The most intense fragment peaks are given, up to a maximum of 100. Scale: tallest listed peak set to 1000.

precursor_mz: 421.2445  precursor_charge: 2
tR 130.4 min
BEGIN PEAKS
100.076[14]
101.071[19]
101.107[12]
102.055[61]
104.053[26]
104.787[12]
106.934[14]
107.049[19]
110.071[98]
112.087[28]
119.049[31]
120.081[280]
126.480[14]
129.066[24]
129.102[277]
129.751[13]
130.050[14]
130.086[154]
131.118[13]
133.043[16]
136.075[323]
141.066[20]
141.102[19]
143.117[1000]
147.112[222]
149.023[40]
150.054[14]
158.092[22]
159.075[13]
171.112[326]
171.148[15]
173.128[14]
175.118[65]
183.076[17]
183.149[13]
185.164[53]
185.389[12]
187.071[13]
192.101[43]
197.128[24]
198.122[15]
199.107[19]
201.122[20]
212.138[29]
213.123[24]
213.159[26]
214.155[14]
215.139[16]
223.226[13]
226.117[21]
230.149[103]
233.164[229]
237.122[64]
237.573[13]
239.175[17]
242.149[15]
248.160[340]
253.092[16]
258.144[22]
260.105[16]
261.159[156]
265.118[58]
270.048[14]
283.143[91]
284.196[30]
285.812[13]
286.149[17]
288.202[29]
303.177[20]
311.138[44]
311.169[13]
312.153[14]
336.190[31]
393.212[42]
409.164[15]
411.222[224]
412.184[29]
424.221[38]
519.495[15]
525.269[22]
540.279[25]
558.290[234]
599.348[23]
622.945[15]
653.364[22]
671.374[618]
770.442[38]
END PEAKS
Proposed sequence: AVLFYTK, very high, 99%
Precursor mass error: -0.1 ppm; Matched intensity: 81%; Cleavages seen: 6 of 6; Order not shown by the fragments: none
Peak annotations: 101.11 is imm. K, 120.08 is imm. F, 129.10 is y1-H2O, 130.09 is y1-NH3, 136.08 is imm. Y, 143.12 is a2, 147.11 is y1, 171.11 is b2, 185.16 is VL-CO internal, 213.16 is VL internal, 230.15 is y2-H2O, 233.16 is LF-CO internal, 237.12 is YT-CO internal, 248.16 is y2, 261.16 is LF internal, 265.12 is YT internal, 283.14 is FY-CO internal, 284.20 is b3, 311.14 is FY internal, 336.19 is y5 2+, 393.21 is y3-H2O, 411.22 is y3, 412.18 is FYT internal, 424.22 is LFY internal, 525.27 is LFYT internal, 540.28 is y4-H2O, 558.29 is y4, 653.36 is y5-H2O, 671.37 is y5, 770.44 is y6

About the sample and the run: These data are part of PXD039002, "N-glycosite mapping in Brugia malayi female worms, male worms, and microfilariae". Species sampled: Brugia malayi. Conditions of this sample: material: whole worms; time: adult male; treatment: PNGase F deglycosylation in 18O water; extract: total tryptic peptides (no enrichment). The proteins were cleaved with trypsin. For these measurements the instrument was Q Exactive.